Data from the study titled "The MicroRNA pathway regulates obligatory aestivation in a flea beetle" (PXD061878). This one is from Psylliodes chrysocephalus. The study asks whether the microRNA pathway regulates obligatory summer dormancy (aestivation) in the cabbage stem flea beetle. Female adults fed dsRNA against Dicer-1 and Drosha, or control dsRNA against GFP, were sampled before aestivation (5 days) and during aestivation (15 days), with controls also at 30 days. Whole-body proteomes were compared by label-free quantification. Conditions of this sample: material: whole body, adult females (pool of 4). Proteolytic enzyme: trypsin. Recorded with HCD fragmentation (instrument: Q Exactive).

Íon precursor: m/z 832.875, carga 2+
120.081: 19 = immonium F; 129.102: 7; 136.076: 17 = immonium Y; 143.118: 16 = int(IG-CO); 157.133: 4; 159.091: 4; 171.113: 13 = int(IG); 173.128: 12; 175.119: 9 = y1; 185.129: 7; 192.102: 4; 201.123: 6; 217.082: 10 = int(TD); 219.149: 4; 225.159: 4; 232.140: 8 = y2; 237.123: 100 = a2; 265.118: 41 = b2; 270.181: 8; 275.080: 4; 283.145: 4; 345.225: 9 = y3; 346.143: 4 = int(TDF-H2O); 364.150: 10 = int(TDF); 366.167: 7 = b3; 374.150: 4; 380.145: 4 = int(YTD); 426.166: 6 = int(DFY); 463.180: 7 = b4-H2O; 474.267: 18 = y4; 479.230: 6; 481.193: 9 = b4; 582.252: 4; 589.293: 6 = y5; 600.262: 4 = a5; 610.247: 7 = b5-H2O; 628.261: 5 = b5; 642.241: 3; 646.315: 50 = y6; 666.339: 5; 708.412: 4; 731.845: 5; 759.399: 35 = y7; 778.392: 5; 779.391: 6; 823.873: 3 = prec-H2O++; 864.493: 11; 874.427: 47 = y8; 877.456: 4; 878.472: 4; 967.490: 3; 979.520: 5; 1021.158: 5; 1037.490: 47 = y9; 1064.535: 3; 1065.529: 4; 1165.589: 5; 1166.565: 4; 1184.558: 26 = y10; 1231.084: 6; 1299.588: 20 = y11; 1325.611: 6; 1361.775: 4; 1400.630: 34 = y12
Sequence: TYTDFYDIGDELGR
Certainty: 99%
PTMs: none
Formula: C74H105N17O27
Bond coverage: 12 of 13
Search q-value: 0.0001
Species: Psylliodes chrysocephalus